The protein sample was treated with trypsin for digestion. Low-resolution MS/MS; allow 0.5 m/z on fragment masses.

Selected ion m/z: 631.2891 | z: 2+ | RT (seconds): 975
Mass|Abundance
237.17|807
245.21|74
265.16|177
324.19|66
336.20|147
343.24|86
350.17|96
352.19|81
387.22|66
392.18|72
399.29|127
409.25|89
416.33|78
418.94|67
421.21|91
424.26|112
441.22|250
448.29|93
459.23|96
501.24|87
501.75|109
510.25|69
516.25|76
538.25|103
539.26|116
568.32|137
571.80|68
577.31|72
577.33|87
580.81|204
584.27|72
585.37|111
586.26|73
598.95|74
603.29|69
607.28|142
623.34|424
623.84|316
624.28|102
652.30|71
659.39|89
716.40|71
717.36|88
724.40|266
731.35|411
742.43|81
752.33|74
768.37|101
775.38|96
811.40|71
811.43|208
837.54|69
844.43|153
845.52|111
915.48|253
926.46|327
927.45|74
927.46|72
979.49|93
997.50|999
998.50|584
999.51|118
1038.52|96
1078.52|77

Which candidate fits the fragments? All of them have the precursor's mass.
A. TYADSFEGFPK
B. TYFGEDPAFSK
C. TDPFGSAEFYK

Option: A; peptide: TYADSFEGFPK. Matches (b and y ions) = 10 for A, 3 for B and 2 for C.

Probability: 0.99
Annotated peaks: 448.29 [y4], 577.33 [y5], 724.40 [y6], 811.43 [y7], 926.46 [y8], 997.50 [y9], 580.81 [y10++], 265.16 [b2], 336.20 [b3], 538.25 [b5], 979.49 [y9-H2O], 571.80 [y10-H2O++], 237.17 [a2], 510.25 [a5], 927.45 [y8 iso1], 998.50 [y9 iso1]